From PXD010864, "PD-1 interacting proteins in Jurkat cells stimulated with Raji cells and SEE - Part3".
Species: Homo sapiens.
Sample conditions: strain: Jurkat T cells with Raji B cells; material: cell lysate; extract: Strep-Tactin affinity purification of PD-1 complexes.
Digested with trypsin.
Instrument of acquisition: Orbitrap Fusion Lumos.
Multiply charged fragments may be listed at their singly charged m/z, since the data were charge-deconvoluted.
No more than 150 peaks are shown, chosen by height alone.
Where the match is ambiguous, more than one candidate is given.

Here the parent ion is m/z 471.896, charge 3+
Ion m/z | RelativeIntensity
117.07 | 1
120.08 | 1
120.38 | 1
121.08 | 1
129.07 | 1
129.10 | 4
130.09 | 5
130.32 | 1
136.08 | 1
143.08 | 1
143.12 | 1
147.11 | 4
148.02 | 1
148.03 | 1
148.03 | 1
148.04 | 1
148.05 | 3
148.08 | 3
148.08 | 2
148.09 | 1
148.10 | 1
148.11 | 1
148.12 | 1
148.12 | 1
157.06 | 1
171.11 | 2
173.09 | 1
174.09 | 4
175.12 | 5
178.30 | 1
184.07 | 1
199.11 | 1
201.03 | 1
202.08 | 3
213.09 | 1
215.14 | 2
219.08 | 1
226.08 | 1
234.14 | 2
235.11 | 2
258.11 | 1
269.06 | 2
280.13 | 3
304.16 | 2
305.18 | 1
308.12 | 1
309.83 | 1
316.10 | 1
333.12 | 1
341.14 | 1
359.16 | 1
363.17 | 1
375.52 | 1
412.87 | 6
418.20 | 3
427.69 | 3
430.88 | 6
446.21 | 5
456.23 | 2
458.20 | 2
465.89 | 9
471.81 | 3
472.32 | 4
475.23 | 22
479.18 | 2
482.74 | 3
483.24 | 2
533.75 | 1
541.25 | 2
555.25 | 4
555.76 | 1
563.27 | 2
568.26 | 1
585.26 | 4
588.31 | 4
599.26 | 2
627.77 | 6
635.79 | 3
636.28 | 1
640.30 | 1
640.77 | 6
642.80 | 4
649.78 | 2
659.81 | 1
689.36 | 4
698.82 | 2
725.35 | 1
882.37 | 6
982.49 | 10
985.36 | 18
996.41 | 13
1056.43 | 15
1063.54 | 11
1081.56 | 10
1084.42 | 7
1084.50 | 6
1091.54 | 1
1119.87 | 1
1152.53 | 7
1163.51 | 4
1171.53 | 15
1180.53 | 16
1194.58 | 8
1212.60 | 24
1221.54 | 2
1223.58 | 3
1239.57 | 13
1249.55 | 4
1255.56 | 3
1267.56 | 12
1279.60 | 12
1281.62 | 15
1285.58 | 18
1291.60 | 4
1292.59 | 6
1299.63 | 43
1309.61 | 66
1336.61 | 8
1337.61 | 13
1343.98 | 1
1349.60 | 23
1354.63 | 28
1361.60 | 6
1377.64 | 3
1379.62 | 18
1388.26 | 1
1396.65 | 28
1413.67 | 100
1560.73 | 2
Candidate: NSMVALVENLASK with a calcium ion in place of two protons (+37.947 Da) (unlocalised)
How sure: highly likely, 90%
What each peak is: 147.11 (y1) | 234.14 (y2) | 305.18 (y3) | 456.23 (y8 2+) | 982.49 (y9) | 1081.56 (y10) | 1212.60 (y11) | 1299.63 (y12) | 202.08 (b2) | 333.12 (b3) | 882.37 (b8) | 996.41 (b9) | 1180.53 (b11) | 1267.56 (b12) | 129.10 (y1-H2O) | 130.09 (y1-NH3) | 341.14 (y6-H2O 2+) | 482.74 (y9-H2O 2+) | 483.24 (y9-NH3 2+) | 1063.54 (y10-H2O) | 1194.58 (y11-H2O) | 1281.62 (y12-H2O) | 184.07 (b2-H2O) | 316.10 (b3-NH3) | 1163.51 (b11-NH3) | 1249.55 (b12-H2O) | 174.09 (a2) | 1239.57 (a12) | 465.89 (parent-H2O 3+) | 1413.67 (parent)